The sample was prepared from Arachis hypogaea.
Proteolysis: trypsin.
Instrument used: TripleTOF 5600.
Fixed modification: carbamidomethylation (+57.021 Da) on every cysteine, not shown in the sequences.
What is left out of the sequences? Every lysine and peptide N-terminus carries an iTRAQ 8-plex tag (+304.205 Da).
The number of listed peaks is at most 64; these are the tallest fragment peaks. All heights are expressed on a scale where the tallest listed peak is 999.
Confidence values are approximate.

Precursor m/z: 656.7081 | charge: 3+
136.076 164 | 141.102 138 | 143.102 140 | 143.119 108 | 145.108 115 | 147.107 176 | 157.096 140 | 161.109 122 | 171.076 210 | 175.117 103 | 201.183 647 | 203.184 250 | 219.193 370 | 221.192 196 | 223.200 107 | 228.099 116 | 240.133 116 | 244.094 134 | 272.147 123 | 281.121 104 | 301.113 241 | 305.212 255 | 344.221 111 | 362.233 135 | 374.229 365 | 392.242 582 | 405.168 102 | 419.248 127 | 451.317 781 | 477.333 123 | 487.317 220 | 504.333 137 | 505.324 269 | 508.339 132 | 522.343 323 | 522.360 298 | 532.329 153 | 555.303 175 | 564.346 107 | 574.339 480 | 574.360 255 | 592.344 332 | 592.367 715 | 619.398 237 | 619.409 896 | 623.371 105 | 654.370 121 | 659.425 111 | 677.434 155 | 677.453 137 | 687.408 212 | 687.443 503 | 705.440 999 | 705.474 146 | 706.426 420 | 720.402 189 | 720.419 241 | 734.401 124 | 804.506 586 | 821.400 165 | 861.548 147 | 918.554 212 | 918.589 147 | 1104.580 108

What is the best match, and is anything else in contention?
  SISIVGGADGTSPAK: very strong

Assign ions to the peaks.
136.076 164 n/a | 141.102 138 n/a | 143.102 140 n/a | 143.119 108 n/a | 145.108 115 n/a | 147.107 176 n/a | 157.096 140 internal VG | 161.109 122 n/a | 171.076 210 n/a | 175.117 103 n/a | 201.183 647 n/a | 203.184 250 n/a | 219.193 370 n/a | 221.192 196 n/a | 223.200 107 n/a | 228.099 116 n/a | 240.133 116 n/a | 244.094 134 internal GAD | 272.147 123 n/a | 281.121 104 n/a | 301.113 241 internal GGAD | 305.212 255 cleaved tag | 344.221 111 n/a | 362.233 135 n/a | 374.229 365 n/a | 392.242 582 b1 | 405.168 102 n/a | 419.248 127 n/a | 451.317 781 y1 | 477.333 123 a2 | 487.317 220 b2-H2O | 504.333 137 n/a | 505.324 269 b2 | 508.339 132 n/a | 522.343 323 n/a | 522.360 298 y2 | 532.329 153 n/a | 555.303 175 n/a | 564.346 107 n/a | 574.339 480 n/a | 574.360 255 b3-H2O | 592.344 332 n/a | 592.367 715 b3 | 619.398 237 n/a | 619.409 896 y3 | 623.371 105 n/a | 654.370 121 n/a | 659.425 111 n/a | 677.434 155 n/a | 677.453 137 a4 | 687.408 212 n/a | 687.443 503 b4-H2O | 705.440 999 b4 | 705.474 146 n/a | 706.426 420 y4 | 720.402 189 n/a | 720.419 241 n/a | 734.401 124 n/a | 804.506 586 b5 | 821.400 165 n/a | 861.548 147 b6 | 918.554 212 b7 | 918.589 147 n/a | 1104.580 108 n/a

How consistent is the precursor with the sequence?
Calculated m/z 656.7122 implies an error of -6.3 ppm.

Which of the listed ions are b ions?
b1, b2, b3, b4, b5, b6 and b7.

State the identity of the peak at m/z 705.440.
Ion: b4. m/z: 705.440. Corresponds to the first 4 residues (SISI), charge 1+.